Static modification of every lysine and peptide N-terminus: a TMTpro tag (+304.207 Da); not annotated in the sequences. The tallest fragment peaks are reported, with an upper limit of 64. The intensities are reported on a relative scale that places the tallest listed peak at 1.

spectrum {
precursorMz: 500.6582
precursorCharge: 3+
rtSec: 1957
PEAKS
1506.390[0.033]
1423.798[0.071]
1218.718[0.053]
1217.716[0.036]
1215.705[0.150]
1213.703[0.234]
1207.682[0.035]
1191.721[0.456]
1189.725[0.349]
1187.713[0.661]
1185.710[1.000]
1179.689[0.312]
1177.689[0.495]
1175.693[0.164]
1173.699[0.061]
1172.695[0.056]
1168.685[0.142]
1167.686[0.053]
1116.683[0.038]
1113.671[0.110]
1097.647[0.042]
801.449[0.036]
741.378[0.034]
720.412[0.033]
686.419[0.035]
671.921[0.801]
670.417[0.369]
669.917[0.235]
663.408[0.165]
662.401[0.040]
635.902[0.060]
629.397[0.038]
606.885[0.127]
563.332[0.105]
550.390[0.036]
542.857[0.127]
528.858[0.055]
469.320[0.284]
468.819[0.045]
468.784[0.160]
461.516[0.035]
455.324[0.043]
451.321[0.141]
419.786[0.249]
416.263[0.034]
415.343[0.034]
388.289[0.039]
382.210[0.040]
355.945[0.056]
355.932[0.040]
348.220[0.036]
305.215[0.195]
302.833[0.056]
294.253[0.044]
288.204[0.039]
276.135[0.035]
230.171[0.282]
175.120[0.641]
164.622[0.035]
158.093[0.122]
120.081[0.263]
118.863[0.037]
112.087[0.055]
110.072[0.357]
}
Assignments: 175.120 y(1) | 288.204 y(2) | 416.263 y(3) | 563.332 y(4) | 662.401 y(5) | 419.786 b(2)²⁺ | 469.320 b(3)²⁺ | 542.857 b(4)²⁺ | 606.885 b(5)²⁺ | 158.093 y(1)-NH3 | 112.087 imm. R-NH3 | 120.081 imm. F | 305.215 cleaved tag
Assignment: TKVFQLR 99%
Calculated mass: 1498.9481 Da | Cleavages seen: 5 of 6 | Source protein: Pregnancy zone protein (Pzp, Q61838) | Position in protein: 305-311 | Organism: Mus musculus | Observed mass: 1498.953 Da

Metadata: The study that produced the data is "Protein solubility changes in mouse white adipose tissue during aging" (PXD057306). The sample analysed here came from Mus musculus. Experimental condition: run type: fraction series; material: white adipose tissue; fraction: basic pH reverse phase fraction 40. Enzymatic digestion was performed using trypsin. Mass spectrometer Q Exactive HF, fragmentation HCD.